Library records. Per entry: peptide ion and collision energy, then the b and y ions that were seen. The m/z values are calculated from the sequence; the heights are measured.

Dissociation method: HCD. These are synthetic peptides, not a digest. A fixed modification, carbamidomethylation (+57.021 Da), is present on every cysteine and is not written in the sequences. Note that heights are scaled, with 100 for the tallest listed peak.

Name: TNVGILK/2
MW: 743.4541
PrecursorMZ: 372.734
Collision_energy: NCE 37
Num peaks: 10
147.113 92 y(1)
216.098 65 b(2)
260.197 100 y(2)
265.189 1 y(5)^2
315.166 2 b(3)
372.188 3 b(4)
373.281 9 y(3)
430.302 44 y(4)
529.371 16 y(5)
643.414 5 y(6)

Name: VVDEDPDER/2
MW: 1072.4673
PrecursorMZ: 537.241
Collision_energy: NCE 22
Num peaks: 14
175.119 2 y(1)
199.144 45 b(2)
304.162 6 y(2)
314.171 8 b(3)
438.173 3 y(7)^2
443.214 3 b(4)
487.707 7 y(8)^2
516.241 16 y(4)
558.241 8 b(5)
631.268 10 y(5)
760.311 9 y(6)
770.320 2 b(7)
875.338 100 y(7)
974.406 7 y(8)

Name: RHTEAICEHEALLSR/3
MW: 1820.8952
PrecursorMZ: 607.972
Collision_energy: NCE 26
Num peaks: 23
175.119 20 y(1)
375.235 15 y(3)
413.233 56 y(7)^2
434.708 16 b(7)^2
488.319 30 y(4)
499.230 18 b(8)^2
524.258 21 b(4)
557.769 41 y(9)^2
559.356 63 y(5)
567.759 84 b(9)^2
595.295 38 b(5)
614.311 18 y(10)^2
632.280 87 b(10)^2
667.799 34 b(11)^2
688.399 100 y(6)
708.379 28 b(6)
724.341 25 b(12)^2
780.883 33 b(13)^2
825.458 33 y(7)
833.404 60 y(14)^2
868.409 19 b(7)
954.500 16 y(8)
997.452 53 b(8)

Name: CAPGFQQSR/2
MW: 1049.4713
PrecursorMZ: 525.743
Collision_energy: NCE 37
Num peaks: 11
175.119 9 y(1)
232.075 12 b(2)
262.151 4 y(2)
329.128 1 b(3)
390.210 6 y(3)
410.209 37 y(7)^2
518.268 13 y(4)
665.337 16 y(5)
722.358 56 y(6)
819.411 100 y(7)
890.448 2 y(8)

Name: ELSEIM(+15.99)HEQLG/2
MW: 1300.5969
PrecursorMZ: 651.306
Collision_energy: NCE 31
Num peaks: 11
189.123 81 y(2)
243.134 84 b(2)
330.166 20 b(3)
530.242 21 y(9)^2
583.283 42 y(5)
730.319 37 y(6)
843.403 60 y(7)
972.445 20 y(8)
985.430 41 b(8)
1059.478 100 y(9)
1113.488 62 b(9)

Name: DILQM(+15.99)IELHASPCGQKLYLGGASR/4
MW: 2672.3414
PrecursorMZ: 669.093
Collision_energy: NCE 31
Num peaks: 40
175.119 17 y(1)
229.118 100 b(2)
322.191 3 y(9)^3
333.188 3 y(3)
342.202 14 b(3)
390.210 8 y(4)
447.231 55 y(5)
469.578 4 y(13)^3
470.261 4 b(4)
482.782 11 y(9)^2
546.812 3 y(10)^2
560.315 42 y(6)
567.955 11 y(16)^3
575.322 8 y(11)^2
605.649 9 y(17)^3
613.303 6 b(16)^3
617.296 7 b(5)
648.663 10 y(18)^3
650.997 3 b(17)^3
655.338 8 y(12)^2
686.358 19 y(19)^3
703.864 54 y(13)^2
723.378 79 y(7)
735.370 52 y(20)^3
747.380 39 y(14)^2
778.056 22 y(21)^3
782.899 39 y(15)^2
804.740 6 b(22)^3
815.751 44 y(22)^3
836.462 56 y(8)
851.428 40 y(16)^2
853.445 7 y(23)^3
907.970 19 y(17)^2
964.557 15 y(9)
972.491 18 y(18)^2
972.507 18 b(8)
1029.033 12 y(19)^2
1102.551 8 y(20)^2
1406.721 9 y(13)
1493.753 3 y(14)

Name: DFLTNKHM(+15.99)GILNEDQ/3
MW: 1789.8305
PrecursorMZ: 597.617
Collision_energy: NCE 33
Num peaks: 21
147.076 100 y(1)
262.103 18 y(2)
263.103 44 b(2)
376.187 9 b(3)
428.719 1 b(7)^2
477.234 5 b(4)
502.237 2 b(8)^2
505.189 1 y(4)
530.748 7 b(9)^2
587.290 9 b(10)^2
643.832 6 b(11)^2
700.853 11 b(12)^2
708.333 2 y(12)^2
719.372 2 b(6)
764.875 2 y(13)^2
765.375 5 b(13)^2
822.888 6 b(14)^2
838.409 4 y(14)^2
1003.467 1 b(8)
1060.488 1 b(9)
1173.572 1 b(10)

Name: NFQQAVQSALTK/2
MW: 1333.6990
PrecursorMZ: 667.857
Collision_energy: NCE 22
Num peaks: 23
147.113 12 y(1)
248.160 30 y(2)
262.119 50 b(2)
361.245 18 y(3)
390.177 58 b(3)
432.282 13 y(4)
473.272 2 y(9)^2
518.236 32 b(4)
519.314 38 y(5)
537.301 81 y(10)^2
589.273 34 b(5)
610.835 35 y(11)^2
647.372 65 y(6)
688.341 26 b(6)
746.441 68 y(7)
816.400 8 b(7)
817.478 88 y(8)
903.432 5 b(8)
945.536 100 y(9)
974.469 6 b(9)
1073.595 66 y(10)
1087.553 9 b(10)
1188.601 5 b(11)

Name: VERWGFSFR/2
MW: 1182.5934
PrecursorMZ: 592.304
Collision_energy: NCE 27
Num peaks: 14
175.119 53 y(1)
229.118 22 b(2)
322.187 8 y(2)
385.219 31 b(3)
409.219 7 y(3)
478.248 100 y(7)^2
542.770 6 y(8)^2
571.299 23 b(4)
613.309 26 y(5)
628.320 5 b(5)
775.389 8 b(6)
799.389 50 y(6)
862.421 23 b(7)
1009.489 29 b(8)

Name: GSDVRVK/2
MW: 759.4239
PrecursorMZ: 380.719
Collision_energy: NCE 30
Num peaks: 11
145.061 21 b(2)
147.113 100 y(1)
246.181 4 y(2)
251.179 20 y(4)^2
260.088 15 b(3)
308.692 7 y(5)^2
352.208 48 y(6)^2
402.282 17 y(3)
501.351 56 y(4)
515.257 12 b(5)
616.378 64 y(5)